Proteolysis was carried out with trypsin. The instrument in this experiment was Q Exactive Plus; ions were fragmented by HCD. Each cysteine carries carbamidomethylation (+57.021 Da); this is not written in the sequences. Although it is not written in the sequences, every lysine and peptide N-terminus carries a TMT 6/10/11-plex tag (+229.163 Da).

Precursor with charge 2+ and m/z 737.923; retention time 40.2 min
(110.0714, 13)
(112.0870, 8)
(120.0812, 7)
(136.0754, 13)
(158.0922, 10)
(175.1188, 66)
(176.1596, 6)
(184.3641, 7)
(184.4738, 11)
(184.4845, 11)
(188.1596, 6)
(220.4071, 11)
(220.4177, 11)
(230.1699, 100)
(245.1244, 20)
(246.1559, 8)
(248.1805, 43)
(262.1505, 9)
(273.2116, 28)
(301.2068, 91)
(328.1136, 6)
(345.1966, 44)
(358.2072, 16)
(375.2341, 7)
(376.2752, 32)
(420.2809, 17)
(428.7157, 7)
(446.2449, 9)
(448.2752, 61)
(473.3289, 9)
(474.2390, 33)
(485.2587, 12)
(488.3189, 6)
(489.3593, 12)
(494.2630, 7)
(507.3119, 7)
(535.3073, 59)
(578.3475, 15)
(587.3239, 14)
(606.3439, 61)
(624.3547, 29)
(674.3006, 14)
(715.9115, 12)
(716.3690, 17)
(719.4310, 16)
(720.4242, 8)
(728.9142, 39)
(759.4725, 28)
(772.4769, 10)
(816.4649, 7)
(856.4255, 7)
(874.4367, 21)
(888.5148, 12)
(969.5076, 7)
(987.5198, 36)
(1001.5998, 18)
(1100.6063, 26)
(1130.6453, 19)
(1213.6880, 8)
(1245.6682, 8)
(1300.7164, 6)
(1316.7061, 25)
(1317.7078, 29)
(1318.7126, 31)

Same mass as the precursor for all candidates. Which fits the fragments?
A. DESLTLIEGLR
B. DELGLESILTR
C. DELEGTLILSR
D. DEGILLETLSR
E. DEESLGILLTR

Final answer: C, DELEGTLILSR.

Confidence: 99%
Peak labels: y1 at 175.1188 | y2 at 262.1505 | y3 at 375.2341 | y4 at 488.3189 | y5^2+ at 301.2068 | y7 at 759.4725 | y8 at 888.5148 | y9 at 1001.5998 | y10 at 1130.6453 | b1 at 345.1966 | b2 at 474.2390 | b3 at 587.3239 | b4 at 716.3690 | b6 at 874.4367 | b7 at 987.5198 | b8 at 1100.6063 | b9 at 1213.6880 | b10 at 1300.7164 | y1-NH3 at 158.0922 | y2-NH3 at 245.1244 | y3-NH3 at 358.2072 | b6-H2O at 856.4255 | b7-H2O at 969.5076 | a2 at 446.2449 | p-H2O^2+ at 728.9142 | immonium R-NH3 at 112.0870 | whole tag at 230.1699